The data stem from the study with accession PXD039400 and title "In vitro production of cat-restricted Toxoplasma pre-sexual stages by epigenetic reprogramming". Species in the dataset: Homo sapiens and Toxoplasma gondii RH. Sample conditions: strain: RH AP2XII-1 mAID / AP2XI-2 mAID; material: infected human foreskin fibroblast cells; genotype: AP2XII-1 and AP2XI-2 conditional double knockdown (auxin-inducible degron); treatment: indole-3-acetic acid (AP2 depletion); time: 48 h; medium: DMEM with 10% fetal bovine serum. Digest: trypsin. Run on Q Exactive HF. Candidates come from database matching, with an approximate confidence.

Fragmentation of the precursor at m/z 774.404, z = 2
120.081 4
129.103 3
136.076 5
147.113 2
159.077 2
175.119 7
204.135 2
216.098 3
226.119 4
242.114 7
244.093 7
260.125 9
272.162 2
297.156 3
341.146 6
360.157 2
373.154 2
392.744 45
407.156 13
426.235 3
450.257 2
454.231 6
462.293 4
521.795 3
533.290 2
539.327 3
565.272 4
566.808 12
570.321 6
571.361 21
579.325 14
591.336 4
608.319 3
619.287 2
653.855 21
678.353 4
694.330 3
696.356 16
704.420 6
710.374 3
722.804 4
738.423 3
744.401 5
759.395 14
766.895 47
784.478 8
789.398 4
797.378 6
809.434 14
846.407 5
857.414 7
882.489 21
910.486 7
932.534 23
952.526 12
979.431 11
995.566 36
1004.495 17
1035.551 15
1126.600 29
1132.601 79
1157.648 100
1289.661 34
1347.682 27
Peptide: SATMPQDILELTTK
Est. probability: 0.99
Close rivals: none close
Modified residues: none
Matched intensity: 27%
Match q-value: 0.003
Organism: Toxoplasma gondii
Peak labels:
ion	m/z
y10	1157.648
y8	932.534
internal PQDILE	696.356
y10²⁺	579.325
b3	260.125
b3-H2O	242.114
y6	704.420
y10-H2O²⁺	570.321
internal PQDI	454.231
internal PQD	341.146
y4	462.293
y5	591.336
y1-H2O	129.103
y9-H2O²⁺	521.795
b2	159.077
y1	147.113
b4-H2O	373.154